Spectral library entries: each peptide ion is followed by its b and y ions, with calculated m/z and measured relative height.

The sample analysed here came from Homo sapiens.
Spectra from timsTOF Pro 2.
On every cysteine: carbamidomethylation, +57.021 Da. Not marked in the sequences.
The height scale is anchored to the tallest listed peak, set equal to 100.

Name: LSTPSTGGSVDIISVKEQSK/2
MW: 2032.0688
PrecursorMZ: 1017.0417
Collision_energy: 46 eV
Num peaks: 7
619.341 100 y5
701.346 40 b8
805.441 79 y7
918.525 59 y8
1031.609 36 y9
1115.558 37 b12
1228.642 96 b13

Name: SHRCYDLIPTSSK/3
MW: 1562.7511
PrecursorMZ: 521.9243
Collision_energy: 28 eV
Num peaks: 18
321.177 19 y3
381.199 18 b3
410.164 64 b6++
422.225 44 y4
466.706 40 b7++
519.277 100 y5
523.248 77 b8++
592.287 47 y10++
622.298 36 b10++
632.361 49 y6
665.814 34 b11++
670.337 37 y11++
745.445 40 y7
819.320 41 b6
860.472 30 y8
932.404 66 b7
1023.536 42 y9
1045.488 34 b8

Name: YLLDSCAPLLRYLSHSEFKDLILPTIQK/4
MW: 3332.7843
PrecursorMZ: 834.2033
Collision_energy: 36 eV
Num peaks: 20
277.155 66 b2
390.239 52 b3
505.266 43 b4
586.356 48 y5
592.298 45 b5
699.440 34 y6
733.379 75 b12++
766.440 68 y13++
812.524 46 y7
823.365 40 b7
833.437 100 b14++
834.970 72 y14++
925.608 59 y8
935.028 28 y16++
945.483 69 b16++
1010.004 51 b17++
1040.635 23 y9
1168.730 5 y10
1302.688 27 b11
1315.798 26 y11

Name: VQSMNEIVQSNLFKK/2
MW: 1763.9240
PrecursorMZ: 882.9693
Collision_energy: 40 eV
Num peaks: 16
315.166 80 b3
422.276 98 y3
535.360 44 y4
649.403 63 y5
689.292 81 b6
736.435 100 y6
802.376 27 b7
864.494 80 y7
901.445 53 b8
963.562 74 y8
1029.503 60 b9
1076.646 76 y9
1116.535 71 b10
1205.689 58 y10
1319.732 38 y11
1537.804 51 y13

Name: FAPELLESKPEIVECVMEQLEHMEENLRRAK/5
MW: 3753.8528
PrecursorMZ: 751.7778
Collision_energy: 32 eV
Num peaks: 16
443.764 98 y7++
445.208 54 b4
558.292 65 b5
642.336 66 y10++
671.376 48 b6
706.857 30 y11++
757.479 38 y6
791.922 46 b14++
800.419 58 b7
887.451 40 b8
891.949 47 y14++
921.471 34 b16++
957.470 100 y15++
1087.019 32 y17++
1151.541 33 y18++
1354.725 25 b12

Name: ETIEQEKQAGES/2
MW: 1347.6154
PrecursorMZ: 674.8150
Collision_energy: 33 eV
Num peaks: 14
231.098 60 b2
344.182 72 b3
473.224 92 b4
601.283 72 b5
619.305 100 y6
730.325 85 b6
748.347 76 y7
858.420 54 b7
876.406 64 y8
986.479 52 b8
1005.448 42 y9
1057.516 57 b9
1114.537 73 b10
1243.580 44 b11

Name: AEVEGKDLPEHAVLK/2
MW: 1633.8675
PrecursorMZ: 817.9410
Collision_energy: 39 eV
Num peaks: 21
260.197 63 y2
300.155 37 b3
359.265 46 y3
429.198 42 b4
430.302 24 y4
486.219 24 b5
567.361 33 y5
614.314 16 b6
696.404 25 y6
729.341 38 b7
793.457 100 y7
842.425 47 b8
906.541 19 y8
939.478 24 b9
1021.568 40 y9
1068.521 45 b10
1149.663 34 y10
1205.580 27 b11
1206.684 59 y11
1276.617 35 b12
1488.769 13 b14

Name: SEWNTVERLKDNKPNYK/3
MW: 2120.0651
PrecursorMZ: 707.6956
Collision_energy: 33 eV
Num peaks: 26
217.082 37 b2
382.208 35 y6++
403.161 29 b3
424.219 36 y3
439.722 65 y7++
501.736 54 b8++
517.204 27 b4
521.272 55 y4
618.252 26 b5
622.325 51 b10++
638.362 65 y10++
702.883 50 y11++
752.418 40 y12++
763.410 41 y6
800.908 40 b13++
802.941 99 y13++
846.363 30 b7
859.963 42 y14++
878.437 44 y7
906.455 20 b15++
953.003 100 y15++
1002.464 31 b8
1017.524 46 y16++
1119.616 31 y9
1243.643 26 b10
1275.717 17 y10

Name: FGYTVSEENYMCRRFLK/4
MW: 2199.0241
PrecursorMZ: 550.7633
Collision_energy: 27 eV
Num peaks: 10
368.160 3 b3
469.208 22 b4
587.305 37 y8++
644.326 29 y9++
708.847 35 y10++
773.369 47 y11++
784.351 23 b7
816.885 100 y12++
866.419 43 y13++
916.943 48 y14++

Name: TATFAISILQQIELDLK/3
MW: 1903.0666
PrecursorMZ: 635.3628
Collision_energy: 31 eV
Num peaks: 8
260.197 63 y2
375.224 65 y3
488.308 100 y4
617.350 66 y5
730.435 75 y6
858.493 57 y7
986.552 33 y8
1099.636 16 y9

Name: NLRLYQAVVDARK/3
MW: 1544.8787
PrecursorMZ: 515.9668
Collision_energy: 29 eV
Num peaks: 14
374.251 41 y3
384.235 97 b3
394.724 73 b6++
489.278 100 y4
497.319 25 b4
588.346 49 y5
660.383 20 b5
687.415 52 y6
716.425 39 y12++
758.452 39 y7
788.441 37 b6
859.478 42 b7
886.510 38 y8
958.547 29 b8

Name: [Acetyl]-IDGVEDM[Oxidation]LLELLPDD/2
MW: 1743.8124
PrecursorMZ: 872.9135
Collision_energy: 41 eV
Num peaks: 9
459.209 71 y4
572.293 69 y5
671.288 74 b6
701.335 69 y6
814.419 30 y7
927.503 100 y8
1044.492 38 b9
1173.534 63 b10
1286.618 17 b11

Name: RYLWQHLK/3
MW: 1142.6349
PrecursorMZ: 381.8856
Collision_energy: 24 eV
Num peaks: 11
260.197 43 y2
320.172 41 b2
397.256 100 y3
433.256 100 b3
525.314 35 y4
619.335 34 b4
711.394 34 y5
747.394 40 b5
824.478 25 y6
884.453 25 b6
987.541 19 y7